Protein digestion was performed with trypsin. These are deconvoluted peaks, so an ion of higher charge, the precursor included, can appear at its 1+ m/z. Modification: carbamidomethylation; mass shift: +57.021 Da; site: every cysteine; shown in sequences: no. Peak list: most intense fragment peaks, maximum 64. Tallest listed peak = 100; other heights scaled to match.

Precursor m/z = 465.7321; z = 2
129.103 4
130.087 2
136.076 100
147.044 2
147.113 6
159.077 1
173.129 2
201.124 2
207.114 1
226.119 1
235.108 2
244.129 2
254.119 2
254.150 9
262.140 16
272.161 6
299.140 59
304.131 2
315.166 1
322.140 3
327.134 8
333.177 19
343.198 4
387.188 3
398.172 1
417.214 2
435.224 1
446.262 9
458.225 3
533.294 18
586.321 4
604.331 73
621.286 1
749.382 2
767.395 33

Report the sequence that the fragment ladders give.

For precursor m/z 465.7321 and charge 2+: neutral mass 929.450 Da.

The y ions, taken from the C-terminus, build up from water plus a proton (19.018):
y1 147.113: +128.095 = K
y2 262.140: +115.027 = D
y3 333.177: +71.037 = A
y4 446.262: +113.085 = L/I
y5 533.294: +87.032 = S
y6 604.331: +71.037 = A
y7 767.395: +163.064 = Y
From: last y ion; to: whole peptide (MH+); difference: 163.06 = Y

b series | from N-terminus | start H+ (1.007):
b2 327.134: +326.127 = maybe Y + Y
b3 398.172: +71.038 = A

For the matched peptide, YYASLADK, the calculated mass is 929.449 Da. The steps do not tell L from I, so the letters chosen there are not shown by the ladders.

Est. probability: 0.99
Fragment ions:
129.103 y1-18
130.087 y1-17
136.076 Y immonium
147.113 y1
159.077 AS internal
173.129 SL-28 internal
201.124 SL internal
207.114 YA-28 internal
235.108 YA internal
244.129 y2-18
254.150 ASL-18 internal
262.140 y2
272.161 ASL internal
299.140 a2
304.131 YAS-18 internal
315.166 y3-18
322.140 YAS internal
327.134 b2
333.177 y3
343.198 ASLA internal
387.188 SLAD internal
398.172 b3
435.224 YASL internal
446.262 y4
533.294 y5
586.321 y6-18
604.331 y6
749.382 y7-18
767.395 y7